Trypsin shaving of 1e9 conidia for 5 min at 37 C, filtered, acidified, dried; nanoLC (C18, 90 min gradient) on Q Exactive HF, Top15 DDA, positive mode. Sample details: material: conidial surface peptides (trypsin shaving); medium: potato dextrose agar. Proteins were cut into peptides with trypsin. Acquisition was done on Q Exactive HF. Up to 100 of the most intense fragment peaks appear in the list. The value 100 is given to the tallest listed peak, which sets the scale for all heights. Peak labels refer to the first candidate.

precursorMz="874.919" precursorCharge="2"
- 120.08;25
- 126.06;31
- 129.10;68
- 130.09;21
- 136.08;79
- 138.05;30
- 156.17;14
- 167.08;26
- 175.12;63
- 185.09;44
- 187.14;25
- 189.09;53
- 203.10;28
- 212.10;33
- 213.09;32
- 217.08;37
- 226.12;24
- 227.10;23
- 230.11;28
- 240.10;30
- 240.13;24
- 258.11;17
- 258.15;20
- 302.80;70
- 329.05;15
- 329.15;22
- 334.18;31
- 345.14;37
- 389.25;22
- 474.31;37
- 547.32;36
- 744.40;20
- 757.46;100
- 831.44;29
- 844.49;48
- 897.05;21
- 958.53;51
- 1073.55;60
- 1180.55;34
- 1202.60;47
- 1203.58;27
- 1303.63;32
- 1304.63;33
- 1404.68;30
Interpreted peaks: 175.12 y1, 189.09 a2, 217.08 b2, 345.14 b3, 389.25 y3, 547.32 y5, 757.46 y7, 844.49 y8, 958.53 y9, 1073.55 y10, 1202.60 y11, 1303.63 y12, 1304.63 y12+i, 1404.68 y13
Candidate: SEQTTEDNSPLSAITR
Assignment confidence: 99%
Mods: none; Elemental formula: C70H117N21O31; Intensity explained: 41%; Measured neutral mass: 1747.823 Da